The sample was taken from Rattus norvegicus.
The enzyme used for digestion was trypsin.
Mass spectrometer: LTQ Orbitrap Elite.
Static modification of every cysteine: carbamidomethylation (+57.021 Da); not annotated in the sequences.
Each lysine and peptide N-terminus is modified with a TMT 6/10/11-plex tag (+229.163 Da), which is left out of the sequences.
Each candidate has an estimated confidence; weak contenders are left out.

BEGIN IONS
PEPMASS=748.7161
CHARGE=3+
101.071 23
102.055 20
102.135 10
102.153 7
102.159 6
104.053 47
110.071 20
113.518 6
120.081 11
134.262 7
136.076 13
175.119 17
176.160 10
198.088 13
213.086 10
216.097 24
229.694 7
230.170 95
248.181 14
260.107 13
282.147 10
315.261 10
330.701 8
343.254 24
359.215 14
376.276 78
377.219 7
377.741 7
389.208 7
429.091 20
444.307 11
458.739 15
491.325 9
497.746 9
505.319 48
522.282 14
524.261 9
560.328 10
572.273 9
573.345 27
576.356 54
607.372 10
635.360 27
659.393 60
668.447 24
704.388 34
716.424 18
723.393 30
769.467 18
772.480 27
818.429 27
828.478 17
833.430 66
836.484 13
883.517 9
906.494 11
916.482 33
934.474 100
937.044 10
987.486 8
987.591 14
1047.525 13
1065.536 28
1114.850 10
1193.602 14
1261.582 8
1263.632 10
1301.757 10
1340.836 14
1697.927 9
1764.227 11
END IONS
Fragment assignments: y1 +K (376.276), y2 +E (505.319), y3 +A (576.356), y4 +M[Oxidation] (723.393), y5 +L (836.484), b1 +L (343.254), b2 +T (444.307), b3 +E (573.345), b4 +M (704.388), b5 +E (833.430), b6 +T (934.474), y4-CH4SO (659.393), y5-CH4SO (772.480), a1 (315.261), int QS-H2O (198.088), int QS (216.097), int MQ (260.107), immonium Q (101.071), immonium E (102.055), immonium M (104.053), cleaved tag (230.170)
Match: LTEMETMQSQLM[Oxidation]AEK, 0.99
Modified residues: oxidation on M12
Precursor error: +0.5 ppm
Share of listed intensity explained: 56%
Cleavages seen: 11 of 14
Protein's organism: Rattus norvegicus
Measured neutral mass: 2243.126 Da